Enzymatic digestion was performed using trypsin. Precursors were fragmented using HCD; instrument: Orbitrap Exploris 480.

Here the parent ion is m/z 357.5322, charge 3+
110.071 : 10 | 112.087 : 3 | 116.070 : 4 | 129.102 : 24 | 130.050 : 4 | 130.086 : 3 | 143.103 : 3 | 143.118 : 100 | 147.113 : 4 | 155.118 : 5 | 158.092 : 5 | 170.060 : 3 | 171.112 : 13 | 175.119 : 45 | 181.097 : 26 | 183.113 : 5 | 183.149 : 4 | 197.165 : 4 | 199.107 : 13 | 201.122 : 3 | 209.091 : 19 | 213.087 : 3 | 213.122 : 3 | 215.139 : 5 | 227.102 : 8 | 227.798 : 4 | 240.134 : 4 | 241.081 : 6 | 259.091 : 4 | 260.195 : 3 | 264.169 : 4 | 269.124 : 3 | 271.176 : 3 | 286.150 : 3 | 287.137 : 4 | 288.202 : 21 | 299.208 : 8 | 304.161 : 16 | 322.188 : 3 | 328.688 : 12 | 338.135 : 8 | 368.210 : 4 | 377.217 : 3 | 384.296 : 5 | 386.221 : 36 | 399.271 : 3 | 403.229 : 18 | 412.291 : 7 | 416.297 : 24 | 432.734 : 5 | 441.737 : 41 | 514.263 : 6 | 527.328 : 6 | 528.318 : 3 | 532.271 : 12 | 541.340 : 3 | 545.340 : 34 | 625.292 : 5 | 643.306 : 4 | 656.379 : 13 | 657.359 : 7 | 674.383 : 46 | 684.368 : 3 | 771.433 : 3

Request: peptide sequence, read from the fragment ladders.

The neutral mass calculated from the precursor m/z 357.5322 and charge 3+ is 1069.575 Da.

y fragments, read from the C-terminus, starting with one water and one proton (19.018):
y1 175.119: +156.101 = R
y2 288.202: +113.083 = L/I
y3 416.297: +128.095 = K
y4 545.340: +129.043 = E
y5 674.383: +129.043 = E
y6 771.433: +97.050 = P
Spacing between the final y ion and MH+: 299.15 = a gap, perhaps L/I + W

So far the sequence reads [299.15]PEEKLR, with masses in place of the unread parts. Mass does not tell L from I, so L stands for either.

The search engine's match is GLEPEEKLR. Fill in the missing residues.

- GLE: calculated 299.148, observed 299.15
Its calculated mass is 1069.577 Da, and the precursor gives 1069.575.

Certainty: 0.99
Fragment matches: 112.087 -> immonium R-NH3, 143.118 -> a2, 158.092 -> y1-NH3, 171.112 -> b2, 175.119 -> y1, 199.107 -> EP-CO internal, 209.091 -> EP-H2O internal, 227.102 -> EP internal, 241.081 -> EE-H2O internal, 259.091 -> EE internal, 264.169 -> y4-H2O++, 271.176 -> y2-NH3, 288.202 -> y2, 328.688 -> y5-H2O++, 377.217 -> y6-H2O++, 386.221 -> y6++, 399.271 -> y3-NH3, 416.297 -> y3, 441.737 -> y7-H2O++, 527.328 -> y4-H2O, 528.318 -> y4-NH3, 545.340 -> y4, 657.359 -> y5-NH3, 674.383 -> y5, 771.433 -> y6